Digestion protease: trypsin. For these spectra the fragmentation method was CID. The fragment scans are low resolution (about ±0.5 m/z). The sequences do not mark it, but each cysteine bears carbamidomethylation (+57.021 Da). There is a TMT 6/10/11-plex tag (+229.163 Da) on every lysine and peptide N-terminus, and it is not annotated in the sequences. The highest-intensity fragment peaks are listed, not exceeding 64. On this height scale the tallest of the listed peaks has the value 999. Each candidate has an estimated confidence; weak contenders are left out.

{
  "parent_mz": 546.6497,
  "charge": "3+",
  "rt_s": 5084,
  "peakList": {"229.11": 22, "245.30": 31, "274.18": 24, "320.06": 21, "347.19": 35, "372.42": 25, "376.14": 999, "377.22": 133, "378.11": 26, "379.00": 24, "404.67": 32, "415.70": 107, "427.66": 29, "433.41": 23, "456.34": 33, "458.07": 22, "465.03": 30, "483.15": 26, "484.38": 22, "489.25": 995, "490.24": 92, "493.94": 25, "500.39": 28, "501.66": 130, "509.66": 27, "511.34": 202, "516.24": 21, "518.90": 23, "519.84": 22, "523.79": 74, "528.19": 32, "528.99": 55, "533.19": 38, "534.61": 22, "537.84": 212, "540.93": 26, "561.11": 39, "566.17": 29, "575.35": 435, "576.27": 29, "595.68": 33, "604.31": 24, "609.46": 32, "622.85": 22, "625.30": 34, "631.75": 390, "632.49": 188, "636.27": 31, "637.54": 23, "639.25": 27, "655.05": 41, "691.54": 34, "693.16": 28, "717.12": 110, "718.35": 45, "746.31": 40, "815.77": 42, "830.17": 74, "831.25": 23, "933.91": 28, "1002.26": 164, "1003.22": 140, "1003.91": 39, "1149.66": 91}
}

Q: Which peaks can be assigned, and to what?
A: 376.14 y1, 489.25 y2, 575.35 b8^2, 631.75 b9^2, 1002.26 b7, 377.22 y1 13C, 501.66 b7^2, 717.12 b4, 415.70 b5^2, 490.24 y2 13C, 1149.66 b8, 830.17 b5, 404.67 y5^2, 636.27 y3, 693.16 y4, 831.25 b5 13C

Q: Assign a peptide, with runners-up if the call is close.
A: LQDMLDGFIK, probability 0.85; alternatively VCDLIM[Oxidation]TAIK, probability 0.10
Another sequence also explains some of the peaks.